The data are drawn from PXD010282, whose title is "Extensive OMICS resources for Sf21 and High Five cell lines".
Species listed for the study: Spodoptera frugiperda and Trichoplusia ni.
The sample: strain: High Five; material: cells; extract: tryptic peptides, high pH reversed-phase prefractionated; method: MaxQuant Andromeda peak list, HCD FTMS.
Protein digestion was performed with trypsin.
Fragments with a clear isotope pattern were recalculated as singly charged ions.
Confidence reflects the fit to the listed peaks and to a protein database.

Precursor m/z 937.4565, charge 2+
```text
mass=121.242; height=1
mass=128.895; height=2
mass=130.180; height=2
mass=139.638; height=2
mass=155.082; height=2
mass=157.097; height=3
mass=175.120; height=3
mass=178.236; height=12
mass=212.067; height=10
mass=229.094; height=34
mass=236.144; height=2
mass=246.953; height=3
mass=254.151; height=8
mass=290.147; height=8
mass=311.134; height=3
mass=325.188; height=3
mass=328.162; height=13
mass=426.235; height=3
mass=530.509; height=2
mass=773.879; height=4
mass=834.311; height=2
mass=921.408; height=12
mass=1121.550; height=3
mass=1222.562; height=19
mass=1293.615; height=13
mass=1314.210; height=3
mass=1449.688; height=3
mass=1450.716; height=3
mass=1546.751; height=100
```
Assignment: NNVPGVATSLANMSLDDR
Conf.: good
Precursor mass error: -0.8 ppm
Intensity explained: 88%
Cleavages seen: 8 of 17
Taxon: Trichoplusia ni
Observed mass: 1872.898 Da
Matched peaks:
| m/z | ion |
|---|---|
| 175.12 | y1 +R |
| 290.15 | y2 +D |
| 921.41 | y8 |
| 1222.56 | y11 +TSL |
| 1293.62 | y12 +A |
| 1449.69 | y14 +GV |
| 1546.75 | y15 +P |
| 773.88 | y15^2 |
| 229.09 | b2 +NN |
| 328.16 | b3 +V |
| 212.07 | b2-NH3 |
| 311.13 | b3-NH3 |
| 1121.55 | b12-NH3 |
| 155.08 | PG internal |
| 157.10 | GV internal |
| 254.15 | VPG internal |
| 325.19 | PGVA internal |
| 426.24 | PGVAT internal |